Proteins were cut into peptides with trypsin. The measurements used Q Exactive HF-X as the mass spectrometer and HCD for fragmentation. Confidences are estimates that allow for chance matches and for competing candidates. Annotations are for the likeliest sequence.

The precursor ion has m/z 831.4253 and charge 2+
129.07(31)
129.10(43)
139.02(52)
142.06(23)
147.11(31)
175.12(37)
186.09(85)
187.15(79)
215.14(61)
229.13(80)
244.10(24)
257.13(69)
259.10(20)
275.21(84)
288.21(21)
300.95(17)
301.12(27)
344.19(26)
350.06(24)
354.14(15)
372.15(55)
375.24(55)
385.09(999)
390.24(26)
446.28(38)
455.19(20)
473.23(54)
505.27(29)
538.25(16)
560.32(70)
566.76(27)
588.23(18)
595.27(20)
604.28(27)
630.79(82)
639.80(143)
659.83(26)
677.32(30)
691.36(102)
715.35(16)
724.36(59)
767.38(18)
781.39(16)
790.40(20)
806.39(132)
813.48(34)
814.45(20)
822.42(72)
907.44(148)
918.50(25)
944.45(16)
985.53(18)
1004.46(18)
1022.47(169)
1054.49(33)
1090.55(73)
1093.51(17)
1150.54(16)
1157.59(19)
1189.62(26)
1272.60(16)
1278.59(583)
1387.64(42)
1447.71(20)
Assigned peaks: 147.11 (y1 +K), 275.21 (y2 +K), 390.24 (y3 +D), 505.27 (y4 +D), 677.32 (y6 +GD), 790.40 (y7 +L), 918.50 (y8 +K), 1090.55 (y10 +GD), 1189.62 (y11 +V), 659.83 (y12++ +E), 1447.71 (y13 +E), 724.36 (y13++), 215.14 (b2 +TL), 473.23 (b4 +EE), 985.53 (b9), 1157.59 (b11 +GD), 1272.60 (b12 +D), 1387.64 (b13 +D), 129.10 (y1-H2O), 715.35 (y13-H2O++), 187.15 (a2), 822.42 (prec-H2O++)
Putative peptide: TLEEVGDKLGDDDKK
Certainty: very high
Mods: none; Elemental formula: C69H116N18O29; Measured neutral mass: 1660.836 Da; Stretches of unproven order: T1-L2, G6-D7, G10-D11